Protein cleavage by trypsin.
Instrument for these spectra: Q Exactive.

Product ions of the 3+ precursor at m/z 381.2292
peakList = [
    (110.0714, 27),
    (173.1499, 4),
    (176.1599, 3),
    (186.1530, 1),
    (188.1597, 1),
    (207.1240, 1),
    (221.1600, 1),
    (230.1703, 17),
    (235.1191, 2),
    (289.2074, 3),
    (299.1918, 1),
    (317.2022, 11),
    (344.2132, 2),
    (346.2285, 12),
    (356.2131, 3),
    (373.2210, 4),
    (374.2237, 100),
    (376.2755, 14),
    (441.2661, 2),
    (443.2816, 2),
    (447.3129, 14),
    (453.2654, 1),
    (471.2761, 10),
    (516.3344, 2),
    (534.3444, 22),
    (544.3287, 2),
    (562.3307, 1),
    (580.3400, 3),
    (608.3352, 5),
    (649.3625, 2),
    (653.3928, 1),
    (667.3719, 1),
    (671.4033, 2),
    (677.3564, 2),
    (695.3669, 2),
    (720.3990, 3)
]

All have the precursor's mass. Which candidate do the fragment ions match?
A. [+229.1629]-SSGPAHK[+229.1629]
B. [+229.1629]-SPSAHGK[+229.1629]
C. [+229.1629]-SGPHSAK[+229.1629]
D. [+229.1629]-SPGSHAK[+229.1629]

Chosen: C ([+229.1629]-SGPHSAK[+229.1629]). Matches (b and y ions) = 2 for A, 2 for B, 9 for C and 6 for D.

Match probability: 0.99
Peaks accounted for: 110.0714 imm. H, 207.1240 int PH-CO, 230.1703 whole tag, 235.1191 int PH, 289.2074 a1, 317.2022 b1, 346.2285 a2, 356.2131 b2-H2O, 374.2237 b2, 376.2755 y1, 443.2816 a3, 447.3129 y2, 453.2654 b3-H2O, 471.2761 b3, 516.3344 y3-H2O, 534.3444 y3, 580.3400 a4, 608.3352 b4, 653.3928 y4-H2O, 667.3719 a5, 671.4033 y4, 677.3564 b5-H2O, 695.3669 b5